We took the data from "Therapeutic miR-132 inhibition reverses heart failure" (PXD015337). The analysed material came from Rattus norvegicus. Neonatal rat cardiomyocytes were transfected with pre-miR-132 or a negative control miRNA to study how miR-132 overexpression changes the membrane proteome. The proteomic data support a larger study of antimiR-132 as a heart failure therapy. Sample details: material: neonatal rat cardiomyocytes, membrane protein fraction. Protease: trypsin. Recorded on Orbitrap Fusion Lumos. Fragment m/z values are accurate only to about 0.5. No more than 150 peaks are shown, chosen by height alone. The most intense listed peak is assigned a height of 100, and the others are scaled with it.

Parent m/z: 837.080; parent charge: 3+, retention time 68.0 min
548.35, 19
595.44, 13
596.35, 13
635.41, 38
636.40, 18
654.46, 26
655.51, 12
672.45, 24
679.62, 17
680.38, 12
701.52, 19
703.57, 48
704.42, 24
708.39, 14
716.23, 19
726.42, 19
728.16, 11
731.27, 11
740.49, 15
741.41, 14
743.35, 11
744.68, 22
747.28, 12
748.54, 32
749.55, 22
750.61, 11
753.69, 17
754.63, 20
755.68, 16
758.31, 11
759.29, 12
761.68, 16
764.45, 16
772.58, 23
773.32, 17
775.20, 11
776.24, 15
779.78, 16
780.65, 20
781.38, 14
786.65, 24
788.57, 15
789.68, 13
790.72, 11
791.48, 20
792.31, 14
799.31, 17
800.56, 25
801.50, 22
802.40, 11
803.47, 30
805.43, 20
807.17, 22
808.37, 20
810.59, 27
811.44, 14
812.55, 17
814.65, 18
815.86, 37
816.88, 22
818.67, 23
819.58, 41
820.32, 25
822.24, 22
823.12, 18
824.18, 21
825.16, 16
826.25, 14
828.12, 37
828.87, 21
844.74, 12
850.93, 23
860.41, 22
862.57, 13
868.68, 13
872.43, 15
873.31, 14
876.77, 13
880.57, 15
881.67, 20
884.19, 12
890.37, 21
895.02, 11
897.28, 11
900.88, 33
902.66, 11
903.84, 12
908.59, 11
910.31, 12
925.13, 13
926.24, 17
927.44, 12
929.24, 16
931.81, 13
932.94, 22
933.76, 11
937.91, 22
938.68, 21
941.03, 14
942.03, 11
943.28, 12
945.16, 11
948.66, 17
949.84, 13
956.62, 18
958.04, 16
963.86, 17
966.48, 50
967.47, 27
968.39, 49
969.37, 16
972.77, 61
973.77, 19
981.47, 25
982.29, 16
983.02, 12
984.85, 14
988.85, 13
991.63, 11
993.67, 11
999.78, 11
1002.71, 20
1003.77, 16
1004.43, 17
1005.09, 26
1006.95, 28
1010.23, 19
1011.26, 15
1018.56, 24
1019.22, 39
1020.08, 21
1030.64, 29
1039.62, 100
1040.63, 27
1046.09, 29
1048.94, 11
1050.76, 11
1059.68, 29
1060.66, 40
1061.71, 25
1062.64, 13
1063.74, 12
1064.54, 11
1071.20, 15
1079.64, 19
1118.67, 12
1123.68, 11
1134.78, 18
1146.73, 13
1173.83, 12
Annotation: 548.35: y5, 635.41: y6, 748.54: y7, 966.48: y9, 1079.64: y10, 819.58: y16^2, 815.86: b16^2, 972.77: b19-H2O^2, 636.40: y6 13C, 967.47: y9 13C
Candidate sequences:
1. LKSIMGLEGEDEGAISMLSDNTAK (prob. 90%)
Formula: C104H177N27O40S2
Monoisotopic mass: 2508.2088 Da
Share of listed intensity explained: 12%
Backbone bonds with an ion: 7 of 23
Protein match: Sec1 family domain-containing protein 1 (Scfd1, Q62991)
Protein positions: 353-376
Protein's organism: Rattus norvegicus
Neutral mass: 2508.218 Da
Residues whose order the peaks leave open: L1-E8, G9-A14, D20-K24